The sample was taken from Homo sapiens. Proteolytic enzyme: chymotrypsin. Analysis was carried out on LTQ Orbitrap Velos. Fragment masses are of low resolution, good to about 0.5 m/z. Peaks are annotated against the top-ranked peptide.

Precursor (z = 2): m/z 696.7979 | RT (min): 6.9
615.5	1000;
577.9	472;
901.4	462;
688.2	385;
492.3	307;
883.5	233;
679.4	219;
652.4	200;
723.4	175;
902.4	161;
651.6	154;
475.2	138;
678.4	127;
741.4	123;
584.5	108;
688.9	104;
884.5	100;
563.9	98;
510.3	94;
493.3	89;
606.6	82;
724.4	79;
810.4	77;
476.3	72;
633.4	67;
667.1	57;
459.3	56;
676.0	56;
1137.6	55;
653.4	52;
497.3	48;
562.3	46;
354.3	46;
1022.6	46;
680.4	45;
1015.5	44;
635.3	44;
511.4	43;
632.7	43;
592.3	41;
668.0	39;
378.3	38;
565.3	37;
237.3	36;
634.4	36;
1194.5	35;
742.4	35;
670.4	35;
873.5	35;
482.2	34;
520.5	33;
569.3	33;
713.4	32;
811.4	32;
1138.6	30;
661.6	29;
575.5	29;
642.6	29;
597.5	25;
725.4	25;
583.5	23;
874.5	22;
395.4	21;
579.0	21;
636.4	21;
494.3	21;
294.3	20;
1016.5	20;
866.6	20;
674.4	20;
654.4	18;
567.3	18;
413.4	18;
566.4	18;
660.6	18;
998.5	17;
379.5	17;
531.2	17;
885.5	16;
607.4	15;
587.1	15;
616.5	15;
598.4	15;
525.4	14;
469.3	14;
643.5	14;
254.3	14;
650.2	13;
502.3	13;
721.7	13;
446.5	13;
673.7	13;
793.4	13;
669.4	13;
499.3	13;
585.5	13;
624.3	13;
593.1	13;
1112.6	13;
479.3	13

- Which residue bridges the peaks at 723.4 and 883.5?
  Gap of 160.1 observed, consistent with residue mass 160.0 for cysteine (C) with carbamidomethylation.

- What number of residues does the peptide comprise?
  11 residues long.

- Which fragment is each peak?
  395.4: y3 +RGY | 492.3: y4 +P | 652.4: y5 +C[Carbamidomethyl] | 723.4: y6 +A | 883.5: y7 +C[Carbamidomethyl] | 584.5: y9^2+ +QR | 354.3: b3 +[Gln->pyro-Glu]-QNQ | 510.3: b4 +R | 670.4: b5 +C[Carbamidomethyl] | 741.4: b6 +A | 901.4: b7 +C[Carbamidomethyl] | 577.9: b9^2+ +PR | 606.6: b10^2+ +G | 378.3: y3-NH3 | 635.3: y5-NH3 | 1137.6: b9-NH3 | 1194.5: b10-NH3 | 713.4: a6 | 688.2: precursor-H2O^2+ | 511.4: b4 M+1 | 636.4: y5-NH3 M+1 | 742.4: b6 M+1 | 884.5: y7 M+1 | 902.4: b7 M+1 | 1138.6: b9-NH3 M+1

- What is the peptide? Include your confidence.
  [Gln->pyro-Glu]-QNQRC[Carbamidomethyl]AC[Carbamidomethyl]PRGY (high)

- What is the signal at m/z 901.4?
  m/z 901.4 is due to b7, that is, the first 7 residues (QNQRCAC), charge 1+.